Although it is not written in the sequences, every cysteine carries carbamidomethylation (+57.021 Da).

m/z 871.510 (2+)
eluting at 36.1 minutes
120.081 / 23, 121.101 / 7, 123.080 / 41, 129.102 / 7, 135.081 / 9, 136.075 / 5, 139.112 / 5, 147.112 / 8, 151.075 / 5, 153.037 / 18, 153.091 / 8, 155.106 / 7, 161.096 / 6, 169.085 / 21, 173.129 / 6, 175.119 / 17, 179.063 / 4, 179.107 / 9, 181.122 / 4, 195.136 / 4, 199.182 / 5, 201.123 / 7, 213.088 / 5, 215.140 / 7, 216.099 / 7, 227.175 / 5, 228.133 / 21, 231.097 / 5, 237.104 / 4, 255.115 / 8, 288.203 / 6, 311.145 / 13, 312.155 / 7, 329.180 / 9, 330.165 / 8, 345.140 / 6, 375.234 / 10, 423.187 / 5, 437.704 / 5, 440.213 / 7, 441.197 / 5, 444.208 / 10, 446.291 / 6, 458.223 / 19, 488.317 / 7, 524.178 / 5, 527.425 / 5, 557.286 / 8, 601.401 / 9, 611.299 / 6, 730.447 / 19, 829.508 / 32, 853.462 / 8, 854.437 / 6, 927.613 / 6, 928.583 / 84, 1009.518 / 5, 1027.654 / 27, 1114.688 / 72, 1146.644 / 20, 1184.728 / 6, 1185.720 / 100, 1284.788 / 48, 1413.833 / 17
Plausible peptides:
1. LNTEVASVVVQ(deam)LLSIR, probability 0.99
Explained intensity: 66%
Backbone bonds with an ion: 14 of 15
Source protein: Insulin receptor substrate 4 (IRS4, O14654)
Residues: 268-283
Organism: Homo sapiens
Observed mass: 1741.005 Da
Stretches of unproven order: L1-N2
What each peak is:
  1185.720 y11
  928.583 y8
  1114.688 y10
  1284.788 y12
  829.508 y7
  1027.654 y9
  228.133 b2
  730.447 y6
  458.223 b4
  175.119 y1
  1413.833 y13
  375.234 y3
  444.208 int. NTEV
  329.180 b3
  601.401 y5
  557.286 b5
  330.165 int. TEV
  201.123 int. LS
  216.099 int. NT
  440.213 b4-H2O
  488.317 y4
  312.155 b3-NH3
  611.299 b6-NH3
  345.140 int. NTE
  173.129 int. LS-CO
  288.203 y2
  441.197 b4-NH3
  227.175 int. LL
  231.097 int. TE
  213.088 int. TE-H2O
  199.182 int. LL-CO

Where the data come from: The sample was sourced from Homo sapiens. The sample: run type: fraction series; strain: HEK293; material: cells; fraction: 10. Proteins were proteolysed with trypsin. Peptides were fragmented with HCD.